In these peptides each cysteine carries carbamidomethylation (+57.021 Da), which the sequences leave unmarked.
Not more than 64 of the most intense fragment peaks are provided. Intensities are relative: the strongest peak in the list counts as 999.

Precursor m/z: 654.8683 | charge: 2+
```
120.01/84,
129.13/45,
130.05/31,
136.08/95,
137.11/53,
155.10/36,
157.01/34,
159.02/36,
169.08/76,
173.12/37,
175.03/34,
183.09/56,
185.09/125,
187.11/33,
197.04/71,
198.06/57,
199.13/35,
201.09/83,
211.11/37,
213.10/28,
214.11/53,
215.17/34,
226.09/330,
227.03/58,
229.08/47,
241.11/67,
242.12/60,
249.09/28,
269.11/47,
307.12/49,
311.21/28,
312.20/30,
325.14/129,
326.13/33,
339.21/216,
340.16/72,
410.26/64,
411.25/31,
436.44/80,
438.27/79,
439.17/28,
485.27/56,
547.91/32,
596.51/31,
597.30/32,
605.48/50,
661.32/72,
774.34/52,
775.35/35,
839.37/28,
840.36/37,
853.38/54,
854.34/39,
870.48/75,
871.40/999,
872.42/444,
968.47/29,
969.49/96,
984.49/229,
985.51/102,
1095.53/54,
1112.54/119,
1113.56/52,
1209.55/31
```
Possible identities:
1. VPQLPITNFNR[Label:13C(6)15N(4)] (99%)
Modifications: a heavy SILAC label on R11
Molecular formula: C53[13C]6H95N13[15N]4O16
Theoretical neutral mass: 1307.7225 Da
Intensity explained: 56%
Bond coverage: 7 of 10
Protein match: Filamin-C (FLNC, Q14315)
Position in protein: 173-183
Order not fixed by the main ion series: T7-N10
Explained peaks: 120.01: imm(F); 169.08: a2; 185.09: y1; 197.04: b2; 307.12: b3-18; 325.14: b3; 410.26: a4; 436.44: y7^2; 438.27: b4; 439.17: b4+i; 605.48: y10^2; 661.32: y5; 774.34: y6; 853.38: y7-18; 871.40: y7; 872.42: y7+i; 984.49: y8; 985.51: y8+i; 1095.53: y9-17; 1112.54: y9; 1113.56: y9+i; 1209.55: y10

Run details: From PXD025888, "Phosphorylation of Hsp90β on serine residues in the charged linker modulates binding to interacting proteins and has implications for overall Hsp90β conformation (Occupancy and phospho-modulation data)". The sample is from Homo sapiens. Tandem mass spectra were obtained on Orbitrap Fusion. Fragment tolerance: 0.5 m/z.